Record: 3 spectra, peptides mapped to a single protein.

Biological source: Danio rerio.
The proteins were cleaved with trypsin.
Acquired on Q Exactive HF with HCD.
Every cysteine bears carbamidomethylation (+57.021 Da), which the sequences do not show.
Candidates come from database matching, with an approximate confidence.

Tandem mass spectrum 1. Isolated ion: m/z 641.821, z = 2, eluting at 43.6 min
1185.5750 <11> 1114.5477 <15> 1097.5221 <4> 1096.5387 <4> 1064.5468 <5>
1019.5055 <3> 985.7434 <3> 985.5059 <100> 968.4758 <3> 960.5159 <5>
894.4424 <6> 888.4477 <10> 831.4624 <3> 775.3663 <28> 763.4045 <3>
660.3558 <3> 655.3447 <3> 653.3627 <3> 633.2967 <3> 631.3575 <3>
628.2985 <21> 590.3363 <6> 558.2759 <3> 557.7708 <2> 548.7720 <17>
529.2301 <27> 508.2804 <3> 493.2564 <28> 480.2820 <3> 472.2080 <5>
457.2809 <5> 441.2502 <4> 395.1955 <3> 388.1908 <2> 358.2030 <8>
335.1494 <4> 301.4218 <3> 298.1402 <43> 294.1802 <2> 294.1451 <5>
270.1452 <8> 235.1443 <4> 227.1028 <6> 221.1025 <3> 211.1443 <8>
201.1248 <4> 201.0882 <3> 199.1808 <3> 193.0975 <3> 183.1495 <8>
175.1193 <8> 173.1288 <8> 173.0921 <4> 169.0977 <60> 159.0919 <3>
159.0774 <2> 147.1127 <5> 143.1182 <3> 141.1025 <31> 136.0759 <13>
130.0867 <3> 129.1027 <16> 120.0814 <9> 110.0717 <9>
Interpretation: PAEPLFVGHCR, probability 0.99
Fragment annotation: 175.12 -> y1 +R | 335.15 -> y2 +C | 472.21 -> y3 +H | 529.23 -> y4 +G | 628.30 -> y5 +V | 775.37 -> y6 +F | 388.19 -> y6++ | 888.45 -> y7 +L | 985.51 -> y8 +P | 493.26 -> y8++ | 1114.55 -> y9 +E | 557.77 -> y9++ | 1185.58 -> y10 +A | 169.10 -> b2 +PA | 298.14 -> b3 +E | 395.20 -> b4 +P | 508.28 -> b5 +L | 655.34 -> b6 +F | 968.48 -> y8-NH3 | 1096.54 -> y9-H2O | 1097.52 -> y9-NH3 | 548.77 -> y9-H2O++ | 141.10 -> a2 | 270.15 -> a3 | 480.28 -> a5 | 173.09 -> internal AE-CO | 183.15 -> internal PL-CO | 201.09 -> internal AE | 211.14 -> internal PL | 227.10 -> internal EP | 457.28 -> internal PLFV | 110.07 -> immonium H | 120.08 -> immonium F | 558.28 -> y9++ isotope

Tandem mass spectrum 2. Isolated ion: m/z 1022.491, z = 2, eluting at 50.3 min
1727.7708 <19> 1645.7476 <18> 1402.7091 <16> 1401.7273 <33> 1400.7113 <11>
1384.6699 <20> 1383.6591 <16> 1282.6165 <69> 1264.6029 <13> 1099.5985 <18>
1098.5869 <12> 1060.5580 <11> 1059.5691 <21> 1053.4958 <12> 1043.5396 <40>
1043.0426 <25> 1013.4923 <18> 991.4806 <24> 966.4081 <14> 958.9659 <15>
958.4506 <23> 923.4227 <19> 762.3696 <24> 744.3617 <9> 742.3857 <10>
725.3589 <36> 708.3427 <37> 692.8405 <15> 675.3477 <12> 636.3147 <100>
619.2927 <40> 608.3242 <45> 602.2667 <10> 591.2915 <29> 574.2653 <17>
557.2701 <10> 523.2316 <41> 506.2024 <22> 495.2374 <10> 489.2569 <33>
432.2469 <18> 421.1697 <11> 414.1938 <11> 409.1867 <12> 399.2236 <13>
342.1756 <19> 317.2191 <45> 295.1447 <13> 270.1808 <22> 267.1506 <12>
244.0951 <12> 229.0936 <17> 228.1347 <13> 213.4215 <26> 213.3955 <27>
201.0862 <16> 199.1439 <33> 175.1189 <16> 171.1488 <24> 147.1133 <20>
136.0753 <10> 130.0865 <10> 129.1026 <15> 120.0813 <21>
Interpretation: VVAEFDTPGHTQSWGN[+0.9840]GIK, probability 0.99
Fragment annotation: 147.11 -> y1 +K | 317.22 -> y3 +GI | 432.25 -> y4 +N[+0.9840] | 675.35 -> y6 +WG | 991.48 -> y9 +TQS | 1383.66 -> y13 | 1645.75 -> y15 +FD | 923.42 -> y17++ +AE | 199.14 -> b2 +VV | 270.18 -> b3 +A | 399.22 -> b4 +E | 762.37 -> b7 +FDT | 1053.50 -> b10 +PGH | 1282.62 -> b12 +TQ | 1727.77 -> b16 | 129.10 -> y1-H2O | 130.09 -> y1-NH3 | 744.36 -> b7-H2O | 1264.60 -> b12-H2O | 171.15 -> a2 | 1013.49 -> prec-H2O++ | 120.08 -> immonium F | 1384.67 -> y13 isotope

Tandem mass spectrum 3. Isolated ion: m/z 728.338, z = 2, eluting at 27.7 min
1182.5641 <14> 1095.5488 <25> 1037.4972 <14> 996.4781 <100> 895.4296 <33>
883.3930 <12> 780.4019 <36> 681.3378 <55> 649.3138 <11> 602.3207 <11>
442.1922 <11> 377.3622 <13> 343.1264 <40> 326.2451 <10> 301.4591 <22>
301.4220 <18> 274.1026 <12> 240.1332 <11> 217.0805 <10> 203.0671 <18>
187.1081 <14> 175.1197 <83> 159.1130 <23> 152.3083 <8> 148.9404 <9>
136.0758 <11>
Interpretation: SDASVTDVGNAYTR, probability 0.99
Fragment annotation: 175.12 -> y1 +R | 681.34 -> y6 | 780.40 -> y7 +V | 895.43 -> y8 +D | 996.48 -> y9 +T | 1095.55 -> y10 +V | 203.07 -> b2 +SD | 274.10 -> b3 +A | 343.13 -> b4-H2O | 442.19 -> b5-H2O | 159.11 -> internal SV-CO | 187.11 -> internal SV | 217.08 -> internal TD | 136.08 -> immonium Y

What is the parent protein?
Beta-hexosaminidase (hexb, A0A8M2BJ34).

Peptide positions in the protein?
VVAEFDTPGHTQSWGNGIK (268-286), SDASVTDVGNAYTR (499-512), PAEPLFVGHCR (526-536).

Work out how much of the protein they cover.
They cover 8% of the protein, 44 of its 542 residues.